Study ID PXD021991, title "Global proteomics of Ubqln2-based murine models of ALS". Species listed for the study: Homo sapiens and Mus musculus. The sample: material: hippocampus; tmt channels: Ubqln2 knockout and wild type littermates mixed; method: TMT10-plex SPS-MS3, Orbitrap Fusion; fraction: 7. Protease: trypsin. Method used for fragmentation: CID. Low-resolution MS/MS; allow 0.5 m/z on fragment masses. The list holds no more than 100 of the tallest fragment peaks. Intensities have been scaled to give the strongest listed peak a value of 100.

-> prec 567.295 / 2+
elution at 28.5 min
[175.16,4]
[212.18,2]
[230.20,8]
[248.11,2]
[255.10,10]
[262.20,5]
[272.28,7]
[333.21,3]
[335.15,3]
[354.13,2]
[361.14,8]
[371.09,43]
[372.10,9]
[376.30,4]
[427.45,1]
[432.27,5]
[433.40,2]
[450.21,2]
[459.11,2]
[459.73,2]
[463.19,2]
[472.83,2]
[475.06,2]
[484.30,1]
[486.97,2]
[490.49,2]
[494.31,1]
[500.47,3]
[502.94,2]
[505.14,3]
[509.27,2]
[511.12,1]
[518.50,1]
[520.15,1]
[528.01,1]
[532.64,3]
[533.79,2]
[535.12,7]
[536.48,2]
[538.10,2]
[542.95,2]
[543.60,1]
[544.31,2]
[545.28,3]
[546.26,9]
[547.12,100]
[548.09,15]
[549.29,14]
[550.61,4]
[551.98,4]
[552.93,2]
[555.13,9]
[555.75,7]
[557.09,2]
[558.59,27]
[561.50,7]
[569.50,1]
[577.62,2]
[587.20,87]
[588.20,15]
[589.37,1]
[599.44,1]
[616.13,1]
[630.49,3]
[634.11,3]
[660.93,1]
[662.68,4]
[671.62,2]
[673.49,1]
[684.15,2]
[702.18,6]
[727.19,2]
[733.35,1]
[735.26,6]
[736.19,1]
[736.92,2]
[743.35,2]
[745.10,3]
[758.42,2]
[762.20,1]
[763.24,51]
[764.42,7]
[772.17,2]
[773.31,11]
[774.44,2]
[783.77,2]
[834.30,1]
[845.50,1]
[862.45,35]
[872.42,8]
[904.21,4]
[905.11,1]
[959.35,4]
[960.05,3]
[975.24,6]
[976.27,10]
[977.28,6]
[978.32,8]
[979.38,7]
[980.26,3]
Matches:
* [TMT6plex]-MADSEVPR | 0.99
Molecular formula: C44[13C]4H81N12[15N]O16S | Calculated mass: 1132.5749 Da | Share of listed intensity explained: 61% | Bonds covered: 7 of 7 | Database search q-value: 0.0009 | Neutral mass: 1132.575 Da | Residues whose order the peaks leave open: none
Matched peaks: 175.16 [y(1)]; 272.28 [y(2)]; 371.09 [y(3)]; 587.20 [y(5)]; 702.18 [y(6)]; 773.31 [y(7)]; 361.14 [b(1)]; 432.27 [b(2)]; 547.12 [b(3)]; 634.11 [b(4)]; 763.24 [b(5)]; 862.45 [b(6)]; 959.35 [b(7)]; 255.10 [y(2)-NH3]; 333.21 [a(1)]; 372.10 [y(3) iso1]; 433.40 [b(2) iso1]; 548.09 [b(3) iso1]; 588.20 [y(5) iso1]; 764.42 [b(5) iso1]; 774.44 [y(7) iso1]